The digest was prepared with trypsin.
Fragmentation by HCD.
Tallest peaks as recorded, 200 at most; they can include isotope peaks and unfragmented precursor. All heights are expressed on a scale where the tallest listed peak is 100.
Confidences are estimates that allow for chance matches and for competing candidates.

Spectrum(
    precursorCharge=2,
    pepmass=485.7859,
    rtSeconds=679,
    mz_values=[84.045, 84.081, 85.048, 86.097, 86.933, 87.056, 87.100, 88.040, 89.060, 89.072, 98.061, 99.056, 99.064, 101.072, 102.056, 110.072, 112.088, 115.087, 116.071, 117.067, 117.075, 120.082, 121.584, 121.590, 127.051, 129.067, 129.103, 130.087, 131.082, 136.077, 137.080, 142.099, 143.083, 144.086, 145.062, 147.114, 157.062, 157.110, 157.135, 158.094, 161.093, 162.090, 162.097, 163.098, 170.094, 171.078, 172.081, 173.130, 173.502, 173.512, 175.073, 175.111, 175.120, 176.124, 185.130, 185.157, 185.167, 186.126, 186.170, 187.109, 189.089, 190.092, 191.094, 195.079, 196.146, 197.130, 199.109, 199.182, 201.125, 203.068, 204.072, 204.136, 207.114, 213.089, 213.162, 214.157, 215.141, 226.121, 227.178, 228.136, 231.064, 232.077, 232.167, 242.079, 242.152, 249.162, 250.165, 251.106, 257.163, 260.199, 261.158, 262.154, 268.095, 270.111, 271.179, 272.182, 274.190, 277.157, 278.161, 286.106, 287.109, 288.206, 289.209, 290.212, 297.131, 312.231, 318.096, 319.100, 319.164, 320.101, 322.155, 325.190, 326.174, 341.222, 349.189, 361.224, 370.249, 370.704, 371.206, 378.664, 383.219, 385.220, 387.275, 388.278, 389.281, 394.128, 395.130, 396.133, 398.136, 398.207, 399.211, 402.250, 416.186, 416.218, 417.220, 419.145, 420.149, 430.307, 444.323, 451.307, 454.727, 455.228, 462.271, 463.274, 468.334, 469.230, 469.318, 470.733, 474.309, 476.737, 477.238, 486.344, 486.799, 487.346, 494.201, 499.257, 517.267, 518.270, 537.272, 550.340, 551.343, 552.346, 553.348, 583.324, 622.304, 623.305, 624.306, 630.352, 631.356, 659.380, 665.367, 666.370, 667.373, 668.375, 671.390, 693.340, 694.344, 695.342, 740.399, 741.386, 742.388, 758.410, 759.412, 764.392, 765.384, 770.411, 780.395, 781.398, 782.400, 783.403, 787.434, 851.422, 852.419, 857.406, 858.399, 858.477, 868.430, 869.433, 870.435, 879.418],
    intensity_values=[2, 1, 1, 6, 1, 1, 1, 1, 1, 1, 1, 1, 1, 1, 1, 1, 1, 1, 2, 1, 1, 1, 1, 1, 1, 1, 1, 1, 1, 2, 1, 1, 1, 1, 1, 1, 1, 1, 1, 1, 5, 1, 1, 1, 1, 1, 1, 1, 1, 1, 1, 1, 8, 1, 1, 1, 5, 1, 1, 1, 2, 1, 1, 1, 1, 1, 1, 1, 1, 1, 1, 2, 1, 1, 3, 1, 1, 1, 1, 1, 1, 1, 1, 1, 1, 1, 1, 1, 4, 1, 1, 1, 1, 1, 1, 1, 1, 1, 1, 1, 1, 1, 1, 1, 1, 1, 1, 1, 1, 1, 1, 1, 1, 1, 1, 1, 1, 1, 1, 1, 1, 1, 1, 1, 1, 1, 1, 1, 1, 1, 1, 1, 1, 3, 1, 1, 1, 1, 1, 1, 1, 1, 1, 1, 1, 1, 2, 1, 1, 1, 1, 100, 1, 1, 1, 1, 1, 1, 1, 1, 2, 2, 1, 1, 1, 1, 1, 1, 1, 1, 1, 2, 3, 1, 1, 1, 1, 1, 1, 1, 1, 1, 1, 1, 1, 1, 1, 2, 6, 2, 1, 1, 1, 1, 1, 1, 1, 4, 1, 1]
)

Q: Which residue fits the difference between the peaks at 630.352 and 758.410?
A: The separation is 128.058, consistent with glutamine (Q) at residue mass 128.059.

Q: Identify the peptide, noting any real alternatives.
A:
1. LVQITPDGK | 99%

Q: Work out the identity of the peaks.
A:
- 86.097: Imm-L/I
- 185.167: a2
- 416.218: y4
- 213.162: b2
- 84.045: Imm-Q-NH3
- 204.136: y2
- 101.072: Imm-Q
- 517.267: y5
- 741.386: y7-NH3
- 84.081: Imm-K-NH3
- 129.103: y1-H2O
- 630.352: y6
- 758.410: y7
- 147.114: y1
- 417.220: y4 isotope
- 370.704: y7-H2O 2+
- 371.206: y7-H2O 2+ isotope
- 759.412: y7 isotope
- 186.170: a2 isotope
- 742.388: y7-NH3 isotope
- 341.222: b3
- 631.356: y6 isotope
- 87.100: Imm-L/I isotope
- 740.399: y7-H2O
- 398.207: y4-H2O
- 130.087: y1-NH3
- 518.270: y5 isotope
- 319.164: y3
- 270.111: int(PDG)
- 186.126: y2-H2O
- 88.040: Imm-D
- 85.048: Imm-Q-NH3 isotope
- 499.257: y5-H2O
- 187.109: y2-NH3
- 399.211: y4-H2O isotope
Likely co-fragmented peptide: TSDDYVLR (2+), giving y1 175.120, b2 189.089, y2 288.206, y3 387.275, b4 419.145, y4 550.340, y5 665.367, y6 780.395